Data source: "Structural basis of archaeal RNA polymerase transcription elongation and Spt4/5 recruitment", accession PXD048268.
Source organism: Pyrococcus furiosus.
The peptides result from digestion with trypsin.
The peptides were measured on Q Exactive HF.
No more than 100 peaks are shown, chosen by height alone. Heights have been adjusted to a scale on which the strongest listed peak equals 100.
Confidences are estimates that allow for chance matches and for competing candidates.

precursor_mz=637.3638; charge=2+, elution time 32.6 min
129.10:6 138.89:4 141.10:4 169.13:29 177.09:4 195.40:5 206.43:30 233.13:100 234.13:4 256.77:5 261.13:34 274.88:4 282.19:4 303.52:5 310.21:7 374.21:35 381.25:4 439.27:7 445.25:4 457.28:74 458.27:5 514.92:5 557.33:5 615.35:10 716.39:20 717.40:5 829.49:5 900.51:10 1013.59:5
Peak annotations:
mz,ion
457.28,y5
615.35,y7
900.51,y10
1013.59,y11
261.13,b2
374.21,b3
445.25,b4
129.10,y1-H2O
310.21,b3-CH4SO
381.25,b4-CH4SO
233.13,a2
234.13,a2 iso1
Possible sequences:
1. M(ox)IIAITGTPGVGK, very strong, 99%
Modified residues: oxidation on M1 | Molecular formula: C56H100N14O17S | Monoisotopic mass: 1272.7112 Da | Mass error: +1.5 ppm | Matched intensity: 67% | Bonds covered: 5 of 12 | From protein: Putative adenylate kinase (PF1134, Q8U1S1) | Protein positions: 1-13 | Species: Pyrococcus furiosus | Residues whose order the peaks leave open: M1-I2, I5-T6, G7-T8, P9-K13